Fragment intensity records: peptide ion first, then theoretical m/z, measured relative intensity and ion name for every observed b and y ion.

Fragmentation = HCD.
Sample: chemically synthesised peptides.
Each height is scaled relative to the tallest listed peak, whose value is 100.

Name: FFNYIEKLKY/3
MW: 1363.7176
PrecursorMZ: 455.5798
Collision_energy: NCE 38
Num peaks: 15
182.081 50 y1
295.144 37 b2
310.176 100 y2
397.245 6 y6^2
409.187 34 b3
423.260 27 y3
478.776 7 y7^2
535.798 3 y8^2
551.355 31 y4
572.250 4 b4
609.332 1 y9^2
680.398 37 y5
793.482 32 y6
956.545 15 y7
1070.588 4 y8

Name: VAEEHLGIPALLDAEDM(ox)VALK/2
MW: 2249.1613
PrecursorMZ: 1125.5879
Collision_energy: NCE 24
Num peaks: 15
331.234 4 y3
566.257 16 b5
577.338 8 y5
679.341 36 b6
736.362 20 b7
849.446 100 b8
892.444 8 y8
911.493 8 y17^2
976.014 4 y18^2
1007.471 4 y9
1120.555 4 y10
1358.731 4 b13
1401.729 68 y13
1571.835 20 y15
1684.919 4 y16

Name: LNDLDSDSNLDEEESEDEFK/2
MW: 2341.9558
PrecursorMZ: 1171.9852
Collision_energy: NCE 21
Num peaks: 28
147.113 20 y1
228.134 19 b2
294.181 39 y2
343.161 54 b3
423.224 22 y3
456.245 23 b4
538.251 29 y4
571.272 61 b5
667.293 26 y5
754.325 61 y6
773.331 32 b7
860.363 22 b8
883.368 49 y7
974.406 30 b9
1000.908 18 y17^2
1012.411 30 y8
1087.490 34 b10
1115.443 27 y19^2
1141.453 41 y9
1202.517 25 b11
1256.480 100 y10
1331.560 22 b12
1369.564 42 y11
1483.607 25 y12
1570.639 50 y13
1685.666 24 y14
1772.698 48 y15
1887.725 51 y16

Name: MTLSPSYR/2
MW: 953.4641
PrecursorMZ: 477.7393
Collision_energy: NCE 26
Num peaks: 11
175.119 2 y1
233.095 37 b2
261.637 13 y4^2
305.153 2 y5^2
346.180 3 b3
425.214 2 y3
433.212 7 b4
522.267 65 y4
609.299 79 y5
722.383 100 y6
823.431 44 y7

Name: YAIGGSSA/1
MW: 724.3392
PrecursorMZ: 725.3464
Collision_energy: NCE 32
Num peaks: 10
177.087 29 y2
235.108 100 b2
264.119 13 y3
348.192 9 b3
378.162 27 y5
405.213 9 b4
462.235 5 b5
491.246 39 y6
549.267 5 b6
562.283 4 y7

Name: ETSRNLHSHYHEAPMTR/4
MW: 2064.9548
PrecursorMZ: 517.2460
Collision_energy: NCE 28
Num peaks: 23
175.119 4 y1
252.634 38 y4^2
407.207 8 y3
419.712 8 b7^2
421.203 8 y7^2
454.881 15 b11^3
493.570 38 y12^3
497.896 62 b12^3
504.260 100 y4
521.575 46 b13^3
531.757 8 b9^2
571.264 4 y9^2
575.297 27 y5
612.629 12 y15^3
613.289 15 b10^2
614.780 19 y10^2
646.311 4 y16^3
681.819 19 b11^2
683.309 12 y11^2
701.358 4 b6
704.340 15 y6
746.340 15 b12^2
781.858 12 b13^2

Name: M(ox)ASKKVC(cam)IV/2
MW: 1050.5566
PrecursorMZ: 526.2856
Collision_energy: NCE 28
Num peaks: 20
118.086 8 y1
219.080 38 b2
231.170 22 y2
306.112 6 b3
331.189 1 b6^2
391.201 11 y3
411.204 33 b7^2
417.249 8 y7^2
434.207 2 b4
452.768 6 y8^2
467.746 100 b8^2
490.269 2 y4
562.302 8 b5
618.364 10 y5
661.370 20 b6
746.459 12 y6
821.401 19 b7
833.491 33 y7
904.528 9 y8
934.485 4 b8

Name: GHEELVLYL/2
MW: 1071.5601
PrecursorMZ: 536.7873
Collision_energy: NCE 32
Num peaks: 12
132.102 24 y1
195.088 8 b2
295.165 53 y2
324.130 10 b3
333.166 2 b6^2
408.249 1 y3
453.173 19 b4
471.240 2 b8^2
566.257 49 b5
665.325 100 b6
778.409 63 b7
941.473 7 b8